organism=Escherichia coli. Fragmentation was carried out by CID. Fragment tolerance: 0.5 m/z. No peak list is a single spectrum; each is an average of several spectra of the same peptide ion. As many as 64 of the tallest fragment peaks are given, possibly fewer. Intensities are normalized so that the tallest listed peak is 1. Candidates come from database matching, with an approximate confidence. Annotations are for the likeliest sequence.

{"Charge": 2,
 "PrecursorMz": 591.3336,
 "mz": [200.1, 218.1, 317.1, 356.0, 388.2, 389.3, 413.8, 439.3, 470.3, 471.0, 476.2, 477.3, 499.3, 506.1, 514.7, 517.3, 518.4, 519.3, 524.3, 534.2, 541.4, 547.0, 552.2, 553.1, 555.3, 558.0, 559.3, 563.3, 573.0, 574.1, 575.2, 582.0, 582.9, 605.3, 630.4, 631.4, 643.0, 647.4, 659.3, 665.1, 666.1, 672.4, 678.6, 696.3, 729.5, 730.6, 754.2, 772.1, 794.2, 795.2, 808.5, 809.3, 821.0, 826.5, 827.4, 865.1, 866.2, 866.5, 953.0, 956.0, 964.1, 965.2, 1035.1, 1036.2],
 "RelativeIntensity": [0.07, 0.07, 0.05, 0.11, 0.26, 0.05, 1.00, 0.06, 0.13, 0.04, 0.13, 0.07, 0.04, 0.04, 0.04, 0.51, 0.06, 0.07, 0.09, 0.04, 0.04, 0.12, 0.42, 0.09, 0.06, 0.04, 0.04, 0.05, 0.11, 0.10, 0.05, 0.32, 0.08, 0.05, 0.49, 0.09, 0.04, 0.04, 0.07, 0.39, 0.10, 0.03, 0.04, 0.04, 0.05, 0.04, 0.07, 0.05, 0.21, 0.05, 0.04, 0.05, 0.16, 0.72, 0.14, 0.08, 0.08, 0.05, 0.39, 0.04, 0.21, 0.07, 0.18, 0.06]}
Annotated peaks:
218.1  y2 +AK
317.1  y3 +V
388.2  y4 +A
517.3  y5 +E
630.4  y6 +L
826.5  y8 +PV
413.8  y8 2+
470.3  y9 2+ +L
356.0  b3 +E(pyro)ML
552.2  b5 +PV
665.1  b6 +L
794.2  b7 +E
200.1  y2-H2O
499.3  y5-H2O
808.5  y8-H2O
809.3  y8-NH3
534.2  b5-H2O
582.0  p-H2O 2+
389.3  y4 isotope
518.4  y5 isotope
553.1  b5 isotope
631.4  y6 isotope
666.1  b6 isotope
795.2  b7 isotope
827.4  y8 isotope
Ranked matches:
1. E(pyro)MLPVLEAVAK 99%
Chemical formula: C54H92N12O15S
Explained intensity: 64%
Bonds covered: 7 of 10
Protein: Chaperonin GroEL (groEL, P0A6F5)
Residues: 232-242
Taxon: Escherichia coli
Residues whose order the peaks leave open: E1-M2, P4-V5, A10-K11